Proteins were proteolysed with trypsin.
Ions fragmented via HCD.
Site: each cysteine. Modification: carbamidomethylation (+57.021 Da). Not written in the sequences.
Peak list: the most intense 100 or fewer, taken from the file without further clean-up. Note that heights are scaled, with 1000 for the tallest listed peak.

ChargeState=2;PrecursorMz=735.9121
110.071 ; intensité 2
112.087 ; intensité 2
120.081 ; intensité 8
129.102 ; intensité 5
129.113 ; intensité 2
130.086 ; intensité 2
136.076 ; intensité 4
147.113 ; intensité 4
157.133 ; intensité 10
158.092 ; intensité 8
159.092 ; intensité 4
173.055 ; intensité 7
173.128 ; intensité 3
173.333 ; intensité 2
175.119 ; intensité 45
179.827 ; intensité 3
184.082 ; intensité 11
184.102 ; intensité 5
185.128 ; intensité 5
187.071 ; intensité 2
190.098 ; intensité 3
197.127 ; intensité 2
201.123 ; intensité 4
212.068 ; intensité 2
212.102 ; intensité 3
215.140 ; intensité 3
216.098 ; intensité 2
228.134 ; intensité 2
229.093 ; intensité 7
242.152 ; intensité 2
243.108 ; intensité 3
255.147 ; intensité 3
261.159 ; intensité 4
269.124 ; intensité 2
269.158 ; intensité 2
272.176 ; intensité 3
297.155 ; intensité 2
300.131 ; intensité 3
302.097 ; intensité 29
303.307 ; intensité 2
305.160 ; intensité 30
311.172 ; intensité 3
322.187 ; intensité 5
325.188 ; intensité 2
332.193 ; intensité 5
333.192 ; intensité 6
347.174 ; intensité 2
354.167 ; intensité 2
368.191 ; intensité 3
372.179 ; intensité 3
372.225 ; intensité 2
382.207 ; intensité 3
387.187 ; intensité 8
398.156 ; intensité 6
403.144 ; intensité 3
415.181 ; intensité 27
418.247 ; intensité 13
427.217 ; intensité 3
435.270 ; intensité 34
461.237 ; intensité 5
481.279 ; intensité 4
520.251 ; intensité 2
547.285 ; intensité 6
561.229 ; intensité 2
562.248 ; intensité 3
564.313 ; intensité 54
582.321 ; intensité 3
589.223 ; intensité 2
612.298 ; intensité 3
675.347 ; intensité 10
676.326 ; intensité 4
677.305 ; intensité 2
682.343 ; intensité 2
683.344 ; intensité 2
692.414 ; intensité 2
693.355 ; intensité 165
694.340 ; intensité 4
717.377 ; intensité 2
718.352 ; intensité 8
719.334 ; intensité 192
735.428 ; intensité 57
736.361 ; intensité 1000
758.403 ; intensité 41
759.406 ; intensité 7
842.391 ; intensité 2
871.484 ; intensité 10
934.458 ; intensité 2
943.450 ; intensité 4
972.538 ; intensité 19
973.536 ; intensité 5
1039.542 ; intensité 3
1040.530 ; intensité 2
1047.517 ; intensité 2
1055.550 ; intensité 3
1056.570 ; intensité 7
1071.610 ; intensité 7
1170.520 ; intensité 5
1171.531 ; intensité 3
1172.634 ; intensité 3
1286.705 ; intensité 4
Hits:
1. ALGGTVTIPTVEGQK [90%]
Modifications: none
Chemical formula: C64H111N17O22
Calculated monoisotopic mass: 1469.8090 Da
Matched intensity: 7%
Backbone bonds with an ion: 10 of 14
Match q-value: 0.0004
Identified fragments:
y7	758.403
y9	972.538
y8	871.484
a2	157.133
y10	1071.610
y7 iso1	759.406
y9 iso1	973.536
b2	185.128
y1-H2O	129.102
y3	332.193
y4	461.237
y13	1286.705
b6-H2O	481.279
y1	147.113
b5-H2O	382.207
y11	1172.634
b7-H2O	582.321
b3	242.152
y1-NH3	130.086